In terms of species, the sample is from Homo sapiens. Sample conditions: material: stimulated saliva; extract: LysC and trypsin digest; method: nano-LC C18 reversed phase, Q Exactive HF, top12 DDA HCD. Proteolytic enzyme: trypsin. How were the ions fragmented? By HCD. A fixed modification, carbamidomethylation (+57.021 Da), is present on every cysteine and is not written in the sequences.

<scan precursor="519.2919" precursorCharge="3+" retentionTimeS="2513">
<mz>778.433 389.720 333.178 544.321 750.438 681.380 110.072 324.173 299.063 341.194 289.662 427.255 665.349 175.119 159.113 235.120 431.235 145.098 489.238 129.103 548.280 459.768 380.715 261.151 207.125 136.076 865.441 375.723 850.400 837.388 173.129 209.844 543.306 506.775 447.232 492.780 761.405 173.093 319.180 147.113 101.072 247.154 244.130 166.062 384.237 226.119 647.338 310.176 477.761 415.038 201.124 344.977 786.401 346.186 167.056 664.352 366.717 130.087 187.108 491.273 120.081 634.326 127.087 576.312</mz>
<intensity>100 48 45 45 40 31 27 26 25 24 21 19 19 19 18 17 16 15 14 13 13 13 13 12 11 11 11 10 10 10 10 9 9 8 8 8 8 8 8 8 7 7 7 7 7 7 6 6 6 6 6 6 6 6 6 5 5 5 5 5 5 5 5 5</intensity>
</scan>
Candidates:
1. RINHGSLPHLQQR 0.99
Chemical formula: C66H110N26O18
Share of listed intensity explained: 63%
Bonds covered: 9 of 12
Precursor neutral mass: 1554.854 Da
Order not shown by the fragments: R1-N3
Peak identities:
101.07: Imm-Q
110.07: Imm-H
127.09: b2-NH3²⁺
173.13: int. SL-CO
175.12: y1
201.12: int. SL
207.13: int. PH-CO
235.12: int. PH
261.15: b4²⁺
289.66: b5²⁺
324.17: b6-H2O²⁺
333.18: b6²⁺
341.19: y5²⁺
380.72: b7-H2O²⁺
384.24: b3
389.72: b7²⁺
431.24: y3
506.78: b9²⁺
544.32: y4
647.34: b6-H2O
664.35: y5-NH3
665.35: b6
681.38: y5
750.44: a7
761.41: b7-NH3
778.43: b7